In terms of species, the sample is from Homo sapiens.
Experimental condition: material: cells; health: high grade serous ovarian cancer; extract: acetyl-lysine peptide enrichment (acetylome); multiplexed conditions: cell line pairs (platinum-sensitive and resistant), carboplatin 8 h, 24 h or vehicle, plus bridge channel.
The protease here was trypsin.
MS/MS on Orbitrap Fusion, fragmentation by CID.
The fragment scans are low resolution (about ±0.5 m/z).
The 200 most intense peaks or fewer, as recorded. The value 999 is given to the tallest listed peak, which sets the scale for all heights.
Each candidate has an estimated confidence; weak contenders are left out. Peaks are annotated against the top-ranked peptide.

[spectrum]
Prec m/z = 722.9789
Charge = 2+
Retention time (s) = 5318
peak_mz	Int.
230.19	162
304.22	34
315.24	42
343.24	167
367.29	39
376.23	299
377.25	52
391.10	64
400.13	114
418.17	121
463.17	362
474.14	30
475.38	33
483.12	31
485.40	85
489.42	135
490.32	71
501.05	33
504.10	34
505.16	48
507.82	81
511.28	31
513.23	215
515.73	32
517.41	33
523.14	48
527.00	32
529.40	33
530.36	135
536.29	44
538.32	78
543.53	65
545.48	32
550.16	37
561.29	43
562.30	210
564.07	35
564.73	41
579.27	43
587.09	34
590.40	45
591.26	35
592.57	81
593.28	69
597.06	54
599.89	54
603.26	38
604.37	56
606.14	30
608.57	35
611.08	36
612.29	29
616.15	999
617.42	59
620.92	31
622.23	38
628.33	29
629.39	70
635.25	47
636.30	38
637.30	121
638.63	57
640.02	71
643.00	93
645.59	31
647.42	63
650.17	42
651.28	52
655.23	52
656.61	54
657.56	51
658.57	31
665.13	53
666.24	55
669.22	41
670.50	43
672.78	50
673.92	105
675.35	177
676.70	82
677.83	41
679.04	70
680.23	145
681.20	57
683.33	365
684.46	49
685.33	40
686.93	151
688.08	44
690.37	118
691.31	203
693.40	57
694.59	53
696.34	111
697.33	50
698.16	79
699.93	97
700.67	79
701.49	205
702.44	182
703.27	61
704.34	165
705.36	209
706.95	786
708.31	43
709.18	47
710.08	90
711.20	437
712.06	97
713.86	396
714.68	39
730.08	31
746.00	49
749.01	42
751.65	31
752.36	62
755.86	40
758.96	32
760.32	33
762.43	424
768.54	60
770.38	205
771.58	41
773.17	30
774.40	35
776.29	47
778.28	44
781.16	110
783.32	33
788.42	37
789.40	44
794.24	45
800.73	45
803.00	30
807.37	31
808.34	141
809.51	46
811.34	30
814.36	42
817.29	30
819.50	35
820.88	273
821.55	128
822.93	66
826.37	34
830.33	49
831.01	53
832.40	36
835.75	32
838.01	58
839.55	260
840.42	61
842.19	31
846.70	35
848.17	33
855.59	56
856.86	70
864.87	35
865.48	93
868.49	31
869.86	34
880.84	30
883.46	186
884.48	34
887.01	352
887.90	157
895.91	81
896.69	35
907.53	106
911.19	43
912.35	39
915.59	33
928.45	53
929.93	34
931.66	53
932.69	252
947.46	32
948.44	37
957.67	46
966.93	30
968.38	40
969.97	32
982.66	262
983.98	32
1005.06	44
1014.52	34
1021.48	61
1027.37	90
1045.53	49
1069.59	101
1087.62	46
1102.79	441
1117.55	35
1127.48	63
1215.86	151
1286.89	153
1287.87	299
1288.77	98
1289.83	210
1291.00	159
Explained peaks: 376.23 (y1), 463.17 (y2), 562.30 (y3), 675.35 (y4), 762.43 (y5), 1102.79 (y8), 343.24 (b1), 400.13 (b2), 513.23 (b3), 683.33 (b4), 770.38 (b5), 883.46 (b6), 982.66 (b7), 1069.59 (b8), 752.36 (b5-H2O), 865.48 (b6-H2O), 485.40 (a3), 713.86 (precursor-H2O^2+), 377.25 (y1 iso1), 684.46 (b4 iso1), 884.48 (b6 iso1)
Match: (+229.16)-LGLK(+42.01)SLVSK(+229.16), probability 0.80; else (+229.16)-LGIK(+42.01)SLVSK(+229.16), probability 0.15